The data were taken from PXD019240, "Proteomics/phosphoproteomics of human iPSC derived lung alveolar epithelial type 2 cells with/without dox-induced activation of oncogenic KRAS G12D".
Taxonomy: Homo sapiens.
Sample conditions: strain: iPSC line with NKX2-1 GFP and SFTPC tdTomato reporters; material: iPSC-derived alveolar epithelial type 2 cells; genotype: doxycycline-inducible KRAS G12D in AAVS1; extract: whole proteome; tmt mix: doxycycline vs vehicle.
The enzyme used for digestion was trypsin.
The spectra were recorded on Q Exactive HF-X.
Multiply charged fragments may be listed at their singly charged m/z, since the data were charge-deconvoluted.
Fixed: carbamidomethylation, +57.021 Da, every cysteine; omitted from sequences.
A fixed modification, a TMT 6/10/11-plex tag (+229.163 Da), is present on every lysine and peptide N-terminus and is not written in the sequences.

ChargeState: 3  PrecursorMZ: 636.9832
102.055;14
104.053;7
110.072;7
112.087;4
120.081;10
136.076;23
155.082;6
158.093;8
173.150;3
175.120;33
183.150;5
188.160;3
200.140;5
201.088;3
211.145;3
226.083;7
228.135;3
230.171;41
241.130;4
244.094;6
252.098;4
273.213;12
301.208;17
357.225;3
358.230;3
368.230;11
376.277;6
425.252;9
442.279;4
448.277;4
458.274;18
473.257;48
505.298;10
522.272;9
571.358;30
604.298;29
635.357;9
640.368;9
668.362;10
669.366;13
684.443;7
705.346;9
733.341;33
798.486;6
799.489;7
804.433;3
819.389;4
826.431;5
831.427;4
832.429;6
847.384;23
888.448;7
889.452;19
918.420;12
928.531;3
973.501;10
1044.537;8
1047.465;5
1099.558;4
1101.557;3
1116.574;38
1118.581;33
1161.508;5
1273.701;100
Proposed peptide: AGDMENAENILTVM(+15.99)R (confidence 0.99)
Modified residues: oxidation on M14; Calculated monoisotopic mass: 1907.9284 Da; Precursor mass error: -0.3 ppm; Explained intensity: 48%; Bond coverage: 12 of 14; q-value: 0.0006; Species: Homo sapiens; Neutral mass: 1907.928 Da; Residues whose order the peaks leave open: T12-M14
Fragment ions: 175.120 is y1 +R, 522.272 is y4 +TVM(+15.99), 635.357 is y5 +L, 301.208 is b1 +A, 358.230 is b2 +G, 473.257 is b3 +D, 604.298 is b4 +M, 733.341 is b5 +E, 847.384 is b6 +N, 918.420 is b7 +A, 1047.465 is b8 +E, 1161.508 is b9 +N, 158.093 is y1-17, 357.225 is y3-64, 458.274 is y4-64, 571.358 is y5-64, 684.443 is y6-64, 798.486 is y7-64, 273.213 is a1, 705.346 is a5, 819.389 is a6, 102.055 is E immonium, 104.053 is M immonium, 112.087 is R-17 immonium, 230.171 is cleaved tag